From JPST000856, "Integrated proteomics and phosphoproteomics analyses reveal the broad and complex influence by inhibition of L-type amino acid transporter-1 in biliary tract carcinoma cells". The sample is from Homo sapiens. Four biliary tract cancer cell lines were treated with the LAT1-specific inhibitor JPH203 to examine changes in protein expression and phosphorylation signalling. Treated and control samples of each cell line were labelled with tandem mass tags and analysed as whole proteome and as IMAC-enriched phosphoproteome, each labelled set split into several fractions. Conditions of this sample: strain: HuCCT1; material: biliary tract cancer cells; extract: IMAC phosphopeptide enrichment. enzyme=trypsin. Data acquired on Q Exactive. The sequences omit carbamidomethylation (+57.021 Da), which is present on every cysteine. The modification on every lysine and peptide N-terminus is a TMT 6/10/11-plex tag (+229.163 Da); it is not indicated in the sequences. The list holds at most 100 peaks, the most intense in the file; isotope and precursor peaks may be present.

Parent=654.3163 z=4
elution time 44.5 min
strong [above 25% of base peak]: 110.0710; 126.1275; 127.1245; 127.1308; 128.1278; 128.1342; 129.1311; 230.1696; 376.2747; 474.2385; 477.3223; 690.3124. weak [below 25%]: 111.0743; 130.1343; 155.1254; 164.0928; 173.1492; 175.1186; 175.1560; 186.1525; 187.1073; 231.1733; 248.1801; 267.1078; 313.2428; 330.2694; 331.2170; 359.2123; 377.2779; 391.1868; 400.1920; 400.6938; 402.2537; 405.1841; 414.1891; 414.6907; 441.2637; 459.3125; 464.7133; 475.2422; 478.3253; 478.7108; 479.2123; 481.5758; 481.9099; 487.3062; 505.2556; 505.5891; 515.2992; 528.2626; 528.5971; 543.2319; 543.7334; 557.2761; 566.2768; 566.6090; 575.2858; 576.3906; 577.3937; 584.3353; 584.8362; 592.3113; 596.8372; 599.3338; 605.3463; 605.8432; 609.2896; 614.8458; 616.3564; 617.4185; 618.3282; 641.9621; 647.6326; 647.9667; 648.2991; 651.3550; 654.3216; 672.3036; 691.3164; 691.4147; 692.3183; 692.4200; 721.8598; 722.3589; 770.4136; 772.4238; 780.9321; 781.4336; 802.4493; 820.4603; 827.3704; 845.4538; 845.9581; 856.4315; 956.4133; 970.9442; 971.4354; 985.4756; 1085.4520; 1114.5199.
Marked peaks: 376.2747: y1 +K; 477.3223: y2 +T; 576.3906: y3 +V; 691.4147: y4 +D; 820.4603: y5 +E; 359.2123: b1 +E; 474.2385: b2 +D; 575.2858: b3 +T; 690.3124: b4 +D; 827.3704: b5 +H; 414.1891: b5^2+; 956.4133: b6 +E; 478.7108: b6^2+; 1085.4520: b7 +E; 543.2319: b7^2+; 721.8598: b8^2+ +K; 481.5758: b8^3+; 505.2556: b9^3+ +A; 459.3125: y2-18; 802.4493: y5-18; 780.9321: y10-98^2+; 845.4538: y11-98^2+; 557.2761: b3-18; 672.3036: b4-18; 405.1841: b5-18^2+; 970.9442: b13-98^2+; 331.2170: a1; 267.1078: internal HE; 487.3062: internal EK; 110.0710: immonium H; 230.1696: cleaved tag; 126.1275: reporter ion; 127.1245: reporter ion; 127.1308: reporter ion; 128.1278: reporter ion; 128.1342: reporter ion; 129.1311: reporter ion; 130.1343: reporter ion; 111.0743: immonium H 13C; 231.1733: cleaved tag 13C; 377.2779: y1 13C; 414.6907: b5^2+ 13C; 475.2422: b2 13C; 478.3253: y2 13C; 479.2123: b6^2+ 13C; 481.9099: b8^3+ 13C; 505.5891: b9^3+ 13C; 543.7334: b7^2+ 13C; 577.3937: y3 13C; 691.3164: b4 13C; 692.3183: b4 13C2; 692.4200: y4 13C; 722.3589: b8^2+ 13C; 781.4336: y10-98^2+ 13C; 845.9581: y11-98^2+ 13C
Shortlist: {"EDTDHEEKAS(ph)NEDVTK": "99%"}
Mass error: -2.1 ppm; Bonds covered: 14 of 15; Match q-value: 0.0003; Protein's organism: Homo sapiens; Measured neutral mass: 2613.236 Da